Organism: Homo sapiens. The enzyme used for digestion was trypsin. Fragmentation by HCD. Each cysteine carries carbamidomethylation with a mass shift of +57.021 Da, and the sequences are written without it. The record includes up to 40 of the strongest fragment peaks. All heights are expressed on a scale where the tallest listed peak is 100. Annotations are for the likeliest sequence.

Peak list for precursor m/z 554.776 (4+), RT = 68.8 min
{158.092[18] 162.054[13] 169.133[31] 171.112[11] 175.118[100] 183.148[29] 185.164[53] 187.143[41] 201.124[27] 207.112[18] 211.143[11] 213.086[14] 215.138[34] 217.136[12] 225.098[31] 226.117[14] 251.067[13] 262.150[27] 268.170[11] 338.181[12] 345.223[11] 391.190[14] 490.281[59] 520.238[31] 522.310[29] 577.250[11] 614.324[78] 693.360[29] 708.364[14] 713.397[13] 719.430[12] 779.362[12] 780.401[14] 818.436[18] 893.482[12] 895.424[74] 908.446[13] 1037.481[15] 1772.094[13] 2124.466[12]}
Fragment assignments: 175.12 is y1 +R | 262.15 is y2 +S | 391.19 is y3 +E | 520.24 is y4 +E | 779.36 is y6 +MK | 614.32 is b6 | 713.40 is b7 +V | 158.09 is y1-NH3 | 338.18 is int VTH
Proposed peptides:
* LRGTADVTHDLQEMKEESR with an M+1 precursor 0.90
Modifications: none
Elemental formula: C90H151N29O34S
Theoretical neutral mass: 2214.0699 Da
Matched intensity: 30%
Backbone bonds with an ion: 7 of 18
From protein: Solute carrier family 2, facilitated glucose transporter member 1 (SLC2A1, P11166)
Location: 231-249
Protein's organism: Homo sapiens
Residues whose order the peaks leave open: L1-D6, T8-E13, M14-K15